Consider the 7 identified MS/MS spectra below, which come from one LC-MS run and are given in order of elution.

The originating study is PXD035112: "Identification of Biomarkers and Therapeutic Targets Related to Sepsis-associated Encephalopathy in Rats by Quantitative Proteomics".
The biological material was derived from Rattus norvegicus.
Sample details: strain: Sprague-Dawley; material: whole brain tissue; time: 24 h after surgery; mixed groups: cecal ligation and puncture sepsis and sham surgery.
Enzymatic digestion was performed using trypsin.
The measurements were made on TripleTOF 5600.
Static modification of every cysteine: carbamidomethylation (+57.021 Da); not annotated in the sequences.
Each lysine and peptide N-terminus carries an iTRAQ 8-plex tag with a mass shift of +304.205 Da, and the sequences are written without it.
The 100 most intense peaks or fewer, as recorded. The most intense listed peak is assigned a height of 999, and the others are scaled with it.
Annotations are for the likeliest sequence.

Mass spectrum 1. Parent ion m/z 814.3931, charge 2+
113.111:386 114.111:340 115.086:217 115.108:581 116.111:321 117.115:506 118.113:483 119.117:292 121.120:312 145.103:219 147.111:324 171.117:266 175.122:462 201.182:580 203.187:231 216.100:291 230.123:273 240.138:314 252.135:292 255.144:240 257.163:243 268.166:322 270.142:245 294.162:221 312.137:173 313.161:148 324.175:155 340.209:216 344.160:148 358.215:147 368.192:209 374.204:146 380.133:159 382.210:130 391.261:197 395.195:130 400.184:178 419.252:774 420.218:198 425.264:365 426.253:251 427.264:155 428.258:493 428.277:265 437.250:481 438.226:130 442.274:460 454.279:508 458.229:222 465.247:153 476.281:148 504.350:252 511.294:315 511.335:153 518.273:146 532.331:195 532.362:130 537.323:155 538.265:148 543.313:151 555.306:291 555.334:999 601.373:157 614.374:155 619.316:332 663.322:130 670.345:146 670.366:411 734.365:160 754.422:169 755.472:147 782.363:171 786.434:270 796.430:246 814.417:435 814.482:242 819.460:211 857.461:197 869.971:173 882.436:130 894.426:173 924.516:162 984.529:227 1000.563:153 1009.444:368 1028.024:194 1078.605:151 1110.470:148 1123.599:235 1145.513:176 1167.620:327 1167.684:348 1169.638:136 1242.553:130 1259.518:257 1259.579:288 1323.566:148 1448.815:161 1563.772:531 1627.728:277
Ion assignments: 175.12 -> y1 +R; 518.27 -> y4 +PM[Oxidation]V; 619.32 -> y5 +T; 734.37 -> y6 +D; 419.25 -> b1 +N; 532.33 -> b2 +L; 894.43 -> b5 +CSD; 1009.44 -> b6 +D; 257.16 -> y2-17; 670.35 -> y6-64; 1145.51 -> y10-64; 391.26 -> a1; 504.35 -> a2; 113.11 -> tag reporter; 114.11 -> tag reporter; 115.11 -> tag reporter; 116.11 -> tag reporter; 117.12 -> tag reporter; 118.11 -> tag reporter; 119.12 -> tag reporter; 121.12 -> tag reporter
Possible sequences:
- NLCSDDTPM[Oxidation]VR, probability 90%
Modifications: oxidation on M9
Bonds covered: 6 of 10
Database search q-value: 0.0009
Organism: Rattus norvegicus

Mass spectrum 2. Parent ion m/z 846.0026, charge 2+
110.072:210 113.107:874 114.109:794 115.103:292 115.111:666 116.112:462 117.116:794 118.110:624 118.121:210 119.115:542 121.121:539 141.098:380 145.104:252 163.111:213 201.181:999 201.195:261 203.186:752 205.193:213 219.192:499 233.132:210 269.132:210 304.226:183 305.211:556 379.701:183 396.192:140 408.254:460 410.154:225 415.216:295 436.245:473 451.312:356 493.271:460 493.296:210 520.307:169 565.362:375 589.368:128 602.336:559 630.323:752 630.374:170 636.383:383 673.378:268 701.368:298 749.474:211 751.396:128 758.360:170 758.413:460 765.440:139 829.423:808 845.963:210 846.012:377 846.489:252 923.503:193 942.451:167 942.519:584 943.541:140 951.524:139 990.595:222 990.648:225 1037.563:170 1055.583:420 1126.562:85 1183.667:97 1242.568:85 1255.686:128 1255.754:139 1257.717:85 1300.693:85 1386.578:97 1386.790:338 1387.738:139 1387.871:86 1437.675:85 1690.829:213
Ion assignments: 451.31 -> y1 +K; 565.36 -> y3 +GG; 636.38 -> y4 +A; 749.47 -> y5 +I; 1255.75 -> y11; 436.25 -> b1 +M; 493.27 -> b2 +G; 630.32 -> b3 +H; 701.37 -> b4 +A; 829.42 -> b6 +GA; 415.22 -> b6(2+); 942.52 -> b7 +I; 1055.58 -> b8 +I; 1183.67 -> b10 +AG; 1037.56 -> b8-18; 408.25 -> a1; 602.34 -> a3; 110.07 -> immonium H; 305.21 -> intact tag; 113.11 -> tag reporter; 114.11 -> tag reporter; 115.10 -> tag reporter; 115.11 -> tag reporter; 116.11 -> tag reporter; 117.12 -> tag reporter; 118.11 -> tag reporter; 118.12 -> tag reporter; 119.12 -> tag reporter; 121.12 -> tag reporter
Possible sequences:
- MGHAGAIIAGGK, probability 99%
Modifications: only the fixed ones
Bonds covered: 10 of 11
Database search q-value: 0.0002
Organism: Rattus norvegicus

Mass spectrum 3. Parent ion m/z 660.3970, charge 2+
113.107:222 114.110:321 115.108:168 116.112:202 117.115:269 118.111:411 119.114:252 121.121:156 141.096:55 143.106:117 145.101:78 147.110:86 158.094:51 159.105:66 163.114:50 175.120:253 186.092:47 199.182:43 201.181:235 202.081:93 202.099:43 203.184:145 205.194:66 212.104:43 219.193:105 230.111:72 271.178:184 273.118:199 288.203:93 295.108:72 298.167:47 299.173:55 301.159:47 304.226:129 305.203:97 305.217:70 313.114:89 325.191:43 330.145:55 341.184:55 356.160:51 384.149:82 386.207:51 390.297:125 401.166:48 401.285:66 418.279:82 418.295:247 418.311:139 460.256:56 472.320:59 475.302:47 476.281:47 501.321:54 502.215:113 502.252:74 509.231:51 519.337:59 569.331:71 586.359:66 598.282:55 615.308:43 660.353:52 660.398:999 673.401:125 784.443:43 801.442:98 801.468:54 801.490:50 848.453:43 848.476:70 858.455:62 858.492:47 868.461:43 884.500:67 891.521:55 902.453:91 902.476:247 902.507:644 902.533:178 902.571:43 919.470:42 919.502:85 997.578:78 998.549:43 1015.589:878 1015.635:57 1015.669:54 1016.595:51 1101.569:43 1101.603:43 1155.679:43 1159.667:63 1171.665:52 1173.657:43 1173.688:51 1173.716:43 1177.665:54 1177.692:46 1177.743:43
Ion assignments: 175.12 -> y1 +R; 288.20 -> y2 +L; 401.29 -> y3 +I; 472.32 -> y4 +A; 586.36 -> y5 +N; 673.40 -> y6 +S; 801.47 -> y7 +Q; 902.51 -> y8 +T; 418.30 -> b1 +I; 519.34 -> b2 +T; 848.48 -> b5 +QSN; 919.50 -> b6 +A; 158.09 -> y1-17; 271.18 -> y2-17; 569.33 -> y5-17; 784.44 -> y7-17; 884.50 -> y8-18; 902.48 -> b6-17; 1015.59 -> b7-17; 390.30 -> a1; 891.52 -> a6; 660.40 -> p(2+); 202.08 -> int SN; 212.10 -> int TQ-18; 230.11 -> int TQ; 273.12 -> int SNA; 299.17 -> int NAI; 113.11 -> tag reporter; 114.11 -> tag reporter; 115.11 -> tag reporter; 116.11 -> tag reporter; 117.12 -> tag reporter; 118.11 -> tag reporter; 119.11 -> tag reporter; 121.12 -> tag reporter; 1016.60 -> b7-17+i
Possible sequences:
- ITQSNAILR, probability 99%
Modifications: only the fixed ones
Bonds covered: 8 of 8
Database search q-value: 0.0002

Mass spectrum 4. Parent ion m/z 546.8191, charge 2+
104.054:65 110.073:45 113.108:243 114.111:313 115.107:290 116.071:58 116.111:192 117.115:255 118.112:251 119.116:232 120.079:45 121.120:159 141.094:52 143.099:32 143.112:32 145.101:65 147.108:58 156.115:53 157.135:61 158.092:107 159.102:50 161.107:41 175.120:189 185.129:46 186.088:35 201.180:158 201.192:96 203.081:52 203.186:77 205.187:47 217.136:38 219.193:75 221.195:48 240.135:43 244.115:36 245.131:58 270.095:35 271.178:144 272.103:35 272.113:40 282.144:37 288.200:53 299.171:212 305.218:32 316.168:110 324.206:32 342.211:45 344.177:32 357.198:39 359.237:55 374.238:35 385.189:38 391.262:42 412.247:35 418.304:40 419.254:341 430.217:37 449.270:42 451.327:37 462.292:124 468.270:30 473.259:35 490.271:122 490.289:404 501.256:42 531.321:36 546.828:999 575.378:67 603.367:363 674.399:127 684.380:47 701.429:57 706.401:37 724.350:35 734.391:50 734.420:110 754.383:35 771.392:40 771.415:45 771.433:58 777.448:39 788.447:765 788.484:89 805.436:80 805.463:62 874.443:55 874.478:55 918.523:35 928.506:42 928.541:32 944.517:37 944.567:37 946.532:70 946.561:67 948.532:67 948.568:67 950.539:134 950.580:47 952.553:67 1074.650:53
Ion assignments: 175.12 -> y1 +R; 288.20 -> y2 +I; 359.24 -> y3 +A; 490.27 -> y4 +M; 674.40 -> y6 +AI; 419.25 -> b1 +N; 490.29 -> b2 +A; 603.37 -> b3 +I; 734.42 -> b4 +M; 805.46 -> b5 +A; 918.52 -> b6 +I; 158.09 -> y1-17; 271.18 -> y2-17; 342.21 -> y3-17; 473.26 -> b2-17; 391.26 -> a1; 462.29 -> a2; 575.38 -> a3; 546.83 -> p(2+); 316.17 -> int AIM; 104.05 -> immonium M; 113.11 -> tag reporter; 114.11 -> tag reporter; 115.11 -> tag reporter; 116.11 -> tag reporter; 117.12 -> tag reporter; 118.11 -> tag reporter; 119.12 -> tag reporter; 121.12 -> tag reporter
Possible sequences:
- NAIMAIR, probability 90%
- NALMAIR, probability 5%
Modifications: only the fixed ones
Bonds covered: 6 of 6
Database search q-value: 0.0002

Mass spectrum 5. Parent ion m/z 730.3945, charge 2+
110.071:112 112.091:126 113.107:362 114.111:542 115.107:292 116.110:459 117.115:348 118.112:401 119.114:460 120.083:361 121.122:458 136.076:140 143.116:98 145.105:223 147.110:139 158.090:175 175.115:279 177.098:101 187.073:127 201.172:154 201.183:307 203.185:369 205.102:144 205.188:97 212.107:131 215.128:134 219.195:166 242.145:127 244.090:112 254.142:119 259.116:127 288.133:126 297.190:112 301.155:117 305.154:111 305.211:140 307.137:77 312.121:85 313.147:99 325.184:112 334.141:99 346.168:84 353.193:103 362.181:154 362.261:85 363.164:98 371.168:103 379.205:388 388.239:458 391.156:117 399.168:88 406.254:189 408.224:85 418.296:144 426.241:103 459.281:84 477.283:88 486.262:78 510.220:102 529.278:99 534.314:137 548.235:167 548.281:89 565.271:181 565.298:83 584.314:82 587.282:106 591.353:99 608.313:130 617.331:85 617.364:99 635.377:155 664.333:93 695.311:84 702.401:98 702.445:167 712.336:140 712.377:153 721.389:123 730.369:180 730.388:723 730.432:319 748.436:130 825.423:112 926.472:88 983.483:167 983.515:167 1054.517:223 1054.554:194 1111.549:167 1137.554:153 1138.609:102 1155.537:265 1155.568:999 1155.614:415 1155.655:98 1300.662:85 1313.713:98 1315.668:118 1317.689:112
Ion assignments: 175.12 -> y1 +R; 379.21 -> y3 +GF; 565.27 -> y5 +GE; 712.34 -> y6 +F; 825.42 -> y7 +L; 926.47 -> y8 +T; 983.48 -> y9 +G; 1054.52 -> y10 +A; 406.25 -> b1 +T; 534.31 -> b3 +AG; 635.38 -> b4 +T; 748.44 -> b5 +L; 1138.61 -> b9; 158.09 -> y1-17; 305.15 -> y2-17; 362.18 -> y3-17; 548.24 -> y5-17; 695.31 -> y6-17; 459.28 -> b2-18; 617.36 -> b4-18; 721.39 -> p-18(2+); 730.39 -> p(2+); 244.09 -> int GEG; 391.16 -> int FGEG; 305.21 -> intact tag; 113.11 -> tag reporter; 114.11 -> tag reporter; 115.11 -> tag reporter; 116.11 -> tag reporter; 117.12 -> tag reporter; 118.11 -> tag reporter; 119.11 -> tag reporter; 121.12 -> tag reporter
Possible sequences:
- TAGTLFGEGFR, probability 99%
Modifications: only the fixed ones
Bonds covered: 9 of 10
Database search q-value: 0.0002
Organism: Rattus norvegicus

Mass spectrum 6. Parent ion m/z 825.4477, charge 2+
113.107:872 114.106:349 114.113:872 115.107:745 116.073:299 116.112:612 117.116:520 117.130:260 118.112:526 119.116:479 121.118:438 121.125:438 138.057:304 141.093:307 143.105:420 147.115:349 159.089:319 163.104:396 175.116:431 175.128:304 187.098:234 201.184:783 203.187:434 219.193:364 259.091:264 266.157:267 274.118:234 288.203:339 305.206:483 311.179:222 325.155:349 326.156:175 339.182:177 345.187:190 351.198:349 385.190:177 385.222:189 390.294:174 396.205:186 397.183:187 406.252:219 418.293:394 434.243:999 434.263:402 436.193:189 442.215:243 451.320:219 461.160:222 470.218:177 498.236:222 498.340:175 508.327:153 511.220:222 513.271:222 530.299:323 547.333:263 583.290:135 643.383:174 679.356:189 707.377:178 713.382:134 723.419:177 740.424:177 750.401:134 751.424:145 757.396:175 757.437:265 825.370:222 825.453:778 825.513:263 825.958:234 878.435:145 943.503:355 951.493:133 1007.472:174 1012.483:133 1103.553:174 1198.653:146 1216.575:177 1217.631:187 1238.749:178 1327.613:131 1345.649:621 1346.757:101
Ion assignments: 175.12 -> y1 +R; 288.20 -> y2 +I; 530.30 -> y4 +QN; 643.38 -> y5 +L; 757.44 -> y6 +N; 943.50 -> y7 +W; 1103.55 -> y8 +C; 434.26 -> b1 +E; 547.33 -> b2 +I; 707.38 -> b3 +C; 1007.47 -> b5 +WN; 385.22 -> y3-17; 513.27 -> y4-17; 1345.65 -> b8-17; 406.25 -> a1; 461.16 -> int CWN; 159.09 -> immonium W; 113.11 -> tag reporter; 114.11 -> tag reporter; 114.11 -> tag reporter; 115.11 -> tag reporter; 116.11 -> tag reporter; 117.12 -> tag reporter; 118.11 -> tag reporter; 119.12 -> tag reporter; 121.12 -> tag reporter
Possible sequences:
- EICWNLQNIR, probability 99%
Modifications: only the fixed ones
Bonds covered: 8 of 9
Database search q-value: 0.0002

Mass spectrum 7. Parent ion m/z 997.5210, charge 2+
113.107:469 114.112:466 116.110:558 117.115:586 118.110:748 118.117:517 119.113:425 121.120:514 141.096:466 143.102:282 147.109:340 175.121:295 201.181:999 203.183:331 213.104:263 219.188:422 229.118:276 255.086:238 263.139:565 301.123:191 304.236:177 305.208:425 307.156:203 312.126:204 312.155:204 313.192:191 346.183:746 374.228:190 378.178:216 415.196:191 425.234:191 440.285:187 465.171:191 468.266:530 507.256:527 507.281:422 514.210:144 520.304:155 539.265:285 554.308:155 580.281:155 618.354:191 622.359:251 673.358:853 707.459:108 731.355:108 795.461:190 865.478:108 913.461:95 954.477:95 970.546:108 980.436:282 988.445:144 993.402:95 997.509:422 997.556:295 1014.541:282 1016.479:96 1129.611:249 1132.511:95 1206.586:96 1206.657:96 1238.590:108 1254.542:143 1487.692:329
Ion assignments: 175.12 -> y1 +R; 346.18 -> y3 +GN; 673.36 -> y6 +VVE; 1014.54 -> y9 +LID; 507.28 -> b2 +SD; 980.44 -> b7; 113.11 -> tag reporter; 114.11 -> tag reporter; 116.11 -> tag reporter; 117.12 -> tag reporter; 118.11 -> tag reporter; 118.12 -> tag reporter; 119.11 -> tag reporter; 121.12 -> tag reporter
Possible sequences:
- SDATADDLIDVVEGNR, probability 90%
Modifications: only the fixed ones
Bonds covered: 5 of 15
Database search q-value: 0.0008
Organism: Rattus norvegicus